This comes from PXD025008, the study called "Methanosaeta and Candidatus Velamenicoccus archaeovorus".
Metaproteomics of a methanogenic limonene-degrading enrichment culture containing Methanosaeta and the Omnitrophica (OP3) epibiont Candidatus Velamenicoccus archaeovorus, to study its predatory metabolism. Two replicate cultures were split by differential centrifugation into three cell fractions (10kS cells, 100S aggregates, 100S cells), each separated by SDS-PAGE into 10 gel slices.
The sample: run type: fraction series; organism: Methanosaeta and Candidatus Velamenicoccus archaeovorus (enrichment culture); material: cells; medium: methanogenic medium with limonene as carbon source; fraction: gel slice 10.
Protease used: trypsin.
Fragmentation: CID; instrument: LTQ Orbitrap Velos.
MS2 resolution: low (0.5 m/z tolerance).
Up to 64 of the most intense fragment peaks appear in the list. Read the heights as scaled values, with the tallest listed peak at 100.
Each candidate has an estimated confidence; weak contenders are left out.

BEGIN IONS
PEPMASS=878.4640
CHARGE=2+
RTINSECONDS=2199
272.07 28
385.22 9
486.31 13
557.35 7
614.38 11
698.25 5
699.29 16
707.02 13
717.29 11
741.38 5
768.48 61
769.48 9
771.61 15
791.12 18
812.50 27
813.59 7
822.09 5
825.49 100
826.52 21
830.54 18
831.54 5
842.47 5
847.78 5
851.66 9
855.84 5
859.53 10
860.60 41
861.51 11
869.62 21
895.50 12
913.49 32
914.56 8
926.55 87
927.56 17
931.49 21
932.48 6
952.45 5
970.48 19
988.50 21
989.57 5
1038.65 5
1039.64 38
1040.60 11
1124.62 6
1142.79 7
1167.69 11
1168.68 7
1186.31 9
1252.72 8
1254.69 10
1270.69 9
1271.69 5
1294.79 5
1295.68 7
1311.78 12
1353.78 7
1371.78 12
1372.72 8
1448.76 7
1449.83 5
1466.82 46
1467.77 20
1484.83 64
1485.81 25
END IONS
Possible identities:
1. ITETGSQLTGPGGATIPR [99%]
Modified residues: none
Molecular formula: C74H126N22O27
Theoretical neutral mass: 1754.9163 Da
Error: -1.6 ppm
Bond coverage: 15 of 17
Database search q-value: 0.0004
Precursor neutral mass: 1754.913 Da
Annotated peaks: 272.07 y2, 385.22 y3, 486.31 y4, 557.35 y5, 614.38 y6, 699.29 b7-H2O, 707.02 y15++, 717.29 b7, 768.48 y8, 769.48 y8 iso1, 771.61 y16++, 812.50 b8-H2O, 813.59 b8-H2O iso1, 822.09 y17++, 825.49 y9, 826.52 y9 iso1, 830.54 b8, 831.54 b8 iso1, 869.62 prec-H2O++, 913.49 b9-H2O, 914.56 b9-H2O iso1, 926.55 y10, 927.56 y10 iso1, 931.49 b9, 932.48 b9 iso1, 970.48 b10-H2O, 988.50 b10, 989.57 b10 iso1, 1039.64 y11, 1040.60 y11 iso1, 1124.62 b12-H2O, 1142.79 b12, 1167.69 y12, 1168.68 y12 iso1, 1252.72 b14-H2O, 1254.69 y13, 1270.69 b14, 1271.69 b14 iso1, 1294.79 y14-NH3, 1311.78 y14, 1353.78 b15-H2O, 1371.78 b15, 1372.72 b15 iso1, 1466.82 b16-H2O, 1484.83 b16, 1485.81 b16 iso1